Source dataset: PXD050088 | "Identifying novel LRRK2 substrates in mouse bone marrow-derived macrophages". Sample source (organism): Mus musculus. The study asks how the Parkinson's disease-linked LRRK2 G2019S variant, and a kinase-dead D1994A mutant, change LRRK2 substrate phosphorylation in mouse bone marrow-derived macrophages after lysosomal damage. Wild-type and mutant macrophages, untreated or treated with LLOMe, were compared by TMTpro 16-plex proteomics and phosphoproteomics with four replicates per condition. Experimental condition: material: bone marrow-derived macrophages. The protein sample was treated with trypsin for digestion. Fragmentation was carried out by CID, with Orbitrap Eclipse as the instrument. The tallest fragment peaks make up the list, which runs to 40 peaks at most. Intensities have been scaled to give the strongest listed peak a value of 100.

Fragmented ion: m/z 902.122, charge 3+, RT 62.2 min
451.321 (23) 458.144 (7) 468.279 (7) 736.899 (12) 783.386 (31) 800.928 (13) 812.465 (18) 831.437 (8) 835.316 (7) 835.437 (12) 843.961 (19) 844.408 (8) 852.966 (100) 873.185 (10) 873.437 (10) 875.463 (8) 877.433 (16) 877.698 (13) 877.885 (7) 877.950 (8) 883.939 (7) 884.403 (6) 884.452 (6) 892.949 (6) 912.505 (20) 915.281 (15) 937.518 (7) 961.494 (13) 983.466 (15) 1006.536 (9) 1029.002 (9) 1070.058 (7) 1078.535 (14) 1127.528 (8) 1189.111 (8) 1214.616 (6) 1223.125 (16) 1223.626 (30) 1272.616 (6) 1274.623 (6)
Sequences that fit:
* (+304.21)-YAEDAEGK(+304.21)QS(+79.97)EEEVK(+304.21) | near certain, 99%
Elemental formula: C95[13C]21H186N21[15N]6O43P
Share of listed intensity explained: 39%
Backbone bonds with an ion: 7 of 14
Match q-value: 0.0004
Protein's organism: Mus musculus
Fragment matches:
451.321 (23) [y1] 458.144 (7) [n/a] 468.279 (7) [b1] 736.899 (12) [b8²⁺] 783.386 (31) [b4] 800.928 (13) [b9²⁺] 812.465 (18) [y9-H3PO4²⁺] 831.437 (8) [n/a] 835.316 (7) [n/a] 835.437 (12) [b10-H3PO4²⁺] 843.961 (19) [n/a] 844.408 (8) [n/a] 852.966 (100) [n/a] 873.185 (10) [n/a] 873.437 (10) [n/a] 875.463 (8) [n/a] 877.433 (16) [n/a] 877.698 (13) [n/a] 877.885 (7) [n/a] 877.950 (8) [n/a] 883.939 (7) [n/a] 884.403 (6) [n/a] 884.452 (6) [n/a] 892.949 (6) [n/a] 912.505 (20) [y11-H3PO4²⁺] 915.281 (15) [n/a] 937.518 (7) [y5] 961.494 (13) [y11²⁺] 983.466 (15) [b6] 1006.536 (9) [y6-H3PO4] 1029.002 (9) [b13-H3PO4²⁺] 1070.058 (7) [y14-H3PO4²⁺] 1078.535 (14) [b14-H3PO4²⁺] 1127.528 (8) [b14²⁺] 1189.111 (8) [n/a] 1214.616 (6) [n/a] 1223.125 (16) [n/a] 1223.626 (30) [n/a] 1272.616 (6) [n/a] 1274.623 (6) [n/a]